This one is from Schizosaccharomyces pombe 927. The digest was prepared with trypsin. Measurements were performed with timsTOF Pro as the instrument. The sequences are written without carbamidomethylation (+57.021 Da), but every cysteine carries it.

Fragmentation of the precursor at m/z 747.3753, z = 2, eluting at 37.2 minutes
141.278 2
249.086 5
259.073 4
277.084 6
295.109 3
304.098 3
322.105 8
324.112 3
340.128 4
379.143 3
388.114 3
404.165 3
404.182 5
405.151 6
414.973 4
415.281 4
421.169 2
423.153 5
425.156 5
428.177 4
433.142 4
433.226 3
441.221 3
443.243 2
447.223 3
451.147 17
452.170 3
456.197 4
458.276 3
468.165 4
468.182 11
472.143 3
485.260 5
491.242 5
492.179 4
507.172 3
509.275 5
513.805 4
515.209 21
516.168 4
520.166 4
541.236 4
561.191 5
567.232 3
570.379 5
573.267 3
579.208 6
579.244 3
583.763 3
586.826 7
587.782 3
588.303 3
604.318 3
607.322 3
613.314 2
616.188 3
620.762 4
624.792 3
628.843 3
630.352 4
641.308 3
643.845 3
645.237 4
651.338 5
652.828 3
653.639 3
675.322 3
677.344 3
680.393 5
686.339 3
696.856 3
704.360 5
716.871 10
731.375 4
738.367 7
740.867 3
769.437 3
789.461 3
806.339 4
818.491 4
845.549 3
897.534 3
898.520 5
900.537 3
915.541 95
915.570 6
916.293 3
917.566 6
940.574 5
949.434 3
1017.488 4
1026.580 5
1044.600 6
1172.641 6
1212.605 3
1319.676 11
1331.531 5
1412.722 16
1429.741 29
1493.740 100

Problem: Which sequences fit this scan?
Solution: SSM[Oxidation]EQPTFRPVAK
Conf.: very high, 99%
Close rivals: none

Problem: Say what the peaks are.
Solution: {"b3-H2O+": 304.098, "b3+": 322.105, "a4+": 423.153, "b4-H2O+": 433.142, "b4+": 451.147, "y8++": 458.276, "int SM[Oxidation]EQ": 492.179, "b5-CH4SO+": 515.209, "b5-H2O+": 561.191, "y5+": 570.379, "b5+": 579.208, "y10++": 586.826, "y11-H2O++": 651.338, "precursor-H2O++": 738.367, "y7+": 818.491, "y8-H2O+": 897.534, "y8-NH3+": 898.520, "y8+": 915.541, "y9-NH3+": 1026.580, "y10+": 1172.641, "b11-CH4SO+": 1212.605, "y11+": 1319.676, "precursor+": 1493.740}

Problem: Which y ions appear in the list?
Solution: y5, y7, y8, y10 and y11.

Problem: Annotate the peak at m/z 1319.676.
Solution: m/z 1319.676, ion y11+, the last 11 residues (MEQPTFRPVAK), charge 1+.

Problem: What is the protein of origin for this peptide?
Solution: Universal stress protein A family protein C25B2.10 (SPBC25B2.10, O74782), residues 55 to 67.